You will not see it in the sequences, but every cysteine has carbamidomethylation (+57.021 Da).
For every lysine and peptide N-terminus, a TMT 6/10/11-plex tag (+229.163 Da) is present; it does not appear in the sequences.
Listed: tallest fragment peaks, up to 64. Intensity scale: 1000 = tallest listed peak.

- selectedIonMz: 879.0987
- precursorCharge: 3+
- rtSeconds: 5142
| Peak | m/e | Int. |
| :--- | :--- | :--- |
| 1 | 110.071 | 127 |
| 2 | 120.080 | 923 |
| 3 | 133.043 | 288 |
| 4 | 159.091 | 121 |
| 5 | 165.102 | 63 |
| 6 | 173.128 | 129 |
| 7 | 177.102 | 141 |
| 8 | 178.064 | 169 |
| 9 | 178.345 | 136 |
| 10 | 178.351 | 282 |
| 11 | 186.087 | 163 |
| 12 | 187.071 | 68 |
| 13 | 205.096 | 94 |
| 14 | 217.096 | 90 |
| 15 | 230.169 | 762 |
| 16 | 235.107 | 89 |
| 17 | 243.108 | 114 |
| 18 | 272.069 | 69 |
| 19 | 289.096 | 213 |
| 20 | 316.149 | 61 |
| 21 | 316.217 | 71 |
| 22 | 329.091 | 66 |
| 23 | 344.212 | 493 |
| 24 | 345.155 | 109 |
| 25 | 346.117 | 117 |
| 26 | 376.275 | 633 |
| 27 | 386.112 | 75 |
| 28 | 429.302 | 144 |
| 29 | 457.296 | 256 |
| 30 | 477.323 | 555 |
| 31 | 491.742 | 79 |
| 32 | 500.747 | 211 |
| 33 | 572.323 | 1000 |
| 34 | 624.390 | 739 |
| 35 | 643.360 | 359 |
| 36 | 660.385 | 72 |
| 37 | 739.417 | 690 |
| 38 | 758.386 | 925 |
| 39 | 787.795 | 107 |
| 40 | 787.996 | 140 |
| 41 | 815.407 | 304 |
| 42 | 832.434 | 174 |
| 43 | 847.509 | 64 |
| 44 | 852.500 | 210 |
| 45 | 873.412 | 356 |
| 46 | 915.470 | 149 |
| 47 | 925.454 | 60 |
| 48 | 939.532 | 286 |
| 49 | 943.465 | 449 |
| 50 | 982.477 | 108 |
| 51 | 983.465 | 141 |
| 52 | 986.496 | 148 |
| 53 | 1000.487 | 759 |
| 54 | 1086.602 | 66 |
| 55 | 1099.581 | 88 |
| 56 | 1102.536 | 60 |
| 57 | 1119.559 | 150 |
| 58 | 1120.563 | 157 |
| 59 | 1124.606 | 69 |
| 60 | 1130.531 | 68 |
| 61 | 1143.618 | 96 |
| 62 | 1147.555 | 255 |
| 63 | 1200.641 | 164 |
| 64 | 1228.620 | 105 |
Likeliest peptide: NIDADGQGFCQGGFSIDFTK - 99%
PTMs: only the fixed ones; Elemental formula: C110[13C]8H177N27[15N]2O37S; Calculated mass: 2634.2790 Da; Precursor error: -1.8 ppm; Backbone bonds with an ion: 18 of 19; Species: Mus musculus; Measured neutral mass: 2634.274 Da; Order not fixed by the main ion series: C10-Q11
Marked peaks:
immonium F 120.080
immonium C(cam) 133.043
int(GF-CO) 177.102
int(GQ) 186.087
int(DA) 187.071
int(GF) 205.096
int(FS-H2O) 217.096
whole tag 230.169
int(FS) 235.107
int(GQG) 243.108
int(CQ) 289.096
int(SID) 316.149
a(1) 316.217
b(1) 344.212
int(CQG) 346.117
y(1) 376.275
a(2) 429.302
b(2) 457.296
y(2) 477.323
b(3) 572.323
y(3) 624.390
b(4) 643.360
y(4) 739.417
b(5) 758.386
b(6) 815.407
y(5) 852.500
a(7) 915.470
b(7)-H2O 925.454
y(6) 939.532
b(7) 943.465
b(8)-H2O 982.477
b(8)-NH3 983.465
b(8) 1000.487
y(7) 1086.602
a(9) 1119.559
a(9)+i 1120.563
b(9)-NH3 1130.531
y(8) 1143.618
b(9) 1147.555
y(9) 1200.641

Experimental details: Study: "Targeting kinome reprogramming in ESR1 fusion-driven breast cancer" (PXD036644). The study covers Homo sapiens and Mus musculus. Sample details: material: patient-derived xenograft tumor; clinical group: ER-positive breast cancer; fraction: 04. enzyme=trypsin. Acquisition details: instrument LTQ Orbitrap, fragmentation HCD.